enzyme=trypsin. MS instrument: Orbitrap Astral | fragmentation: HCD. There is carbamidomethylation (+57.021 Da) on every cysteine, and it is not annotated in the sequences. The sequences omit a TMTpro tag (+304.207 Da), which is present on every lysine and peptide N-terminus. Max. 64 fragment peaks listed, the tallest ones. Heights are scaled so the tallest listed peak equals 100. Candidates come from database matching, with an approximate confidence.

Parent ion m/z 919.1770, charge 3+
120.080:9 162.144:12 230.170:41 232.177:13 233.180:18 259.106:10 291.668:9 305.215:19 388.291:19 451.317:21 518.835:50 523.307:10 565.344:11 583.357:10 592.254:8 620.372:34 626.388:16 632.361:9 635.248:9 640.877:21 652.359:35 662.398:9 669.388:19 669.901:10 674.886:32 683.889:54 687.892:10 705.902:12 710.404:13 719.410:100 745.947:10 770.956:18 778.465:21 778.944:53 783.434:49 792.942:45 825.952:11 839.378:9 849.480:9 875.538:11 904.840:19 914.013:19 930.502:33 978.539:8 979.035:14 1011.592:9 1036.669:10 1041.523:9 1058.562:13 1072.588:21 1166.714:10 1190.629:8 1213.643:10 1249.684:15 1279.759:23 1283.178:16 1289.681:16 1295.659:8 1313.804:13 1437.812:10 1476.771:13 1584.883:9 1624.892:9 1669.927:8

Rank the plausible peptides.
AKLDENSAFLQFNW[+31.9898]K
P(correct): 0.90

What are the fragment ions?
451.317 = y1+ +K, 669.388 = y2+ +W[+31.9898], 783.434 = y3+ +N, 930.502 = y4+ +F, 1058.562 = y5+ +Q, 1476.771 = y9+, 1190.629 = y14++, 1036.669 = b4+, 518.835 = b4++, 583.357 = b5++ +E, 1279.759 = b6+ +N, 683.889 = b7++ +S, 1437.812 = b8+ +A, 719.410 = b8++, 1584.883 = b9+ +F, 792.942 = b9++, 849.480 = b10++ +L, 652.359 = y2-NH3+, 1041.523 = y5-NH3+, 674.886 = b7-H2O++, 710.404 = b8-H2O++, 978.539 = b12-NH3++, 120.080 = immonium F, 305.215 = cleaved tag, 979.035 = b12-NH3++ 13C